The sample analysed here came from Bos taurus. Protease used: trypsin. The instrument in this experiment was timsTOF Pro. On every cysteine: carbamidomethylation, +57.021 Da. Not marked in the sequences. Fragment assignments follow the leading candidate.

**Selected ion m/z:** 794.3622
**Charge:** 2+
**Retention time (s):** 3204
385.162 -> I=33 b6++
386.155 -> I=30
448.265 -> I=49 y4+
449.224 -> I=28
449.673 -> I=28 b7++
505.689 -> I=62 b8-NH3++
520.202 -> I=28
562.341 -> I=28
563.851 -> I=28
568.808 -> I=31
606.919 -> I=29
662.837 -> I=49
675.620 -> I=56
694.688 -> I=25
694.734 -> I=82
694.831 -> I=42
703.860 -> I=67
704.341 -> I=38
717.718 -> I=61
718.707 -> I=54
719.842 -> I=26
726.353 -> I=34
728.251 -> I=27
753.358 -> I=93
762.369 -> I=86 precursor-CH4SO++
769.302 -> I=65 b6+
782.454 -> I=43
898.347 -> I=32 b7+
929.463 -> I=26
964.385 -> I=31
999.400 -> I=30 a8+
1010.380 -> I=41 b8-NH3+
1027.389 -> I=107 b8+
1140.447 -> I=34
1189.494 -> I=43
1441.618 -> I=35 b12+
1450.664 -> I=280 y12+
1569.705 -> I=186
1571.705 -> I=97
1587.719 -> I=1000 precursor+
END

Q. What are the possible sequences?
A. HPM[Oxidation]CNIEELMLGK, firm, 99%

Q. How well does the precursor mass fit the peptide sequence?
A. Expected m/z 794.3700; deviation -9.9 ppm.

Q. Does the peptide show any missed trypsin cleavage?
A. Count: 0.

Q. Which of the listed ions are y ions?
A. y4 and y12.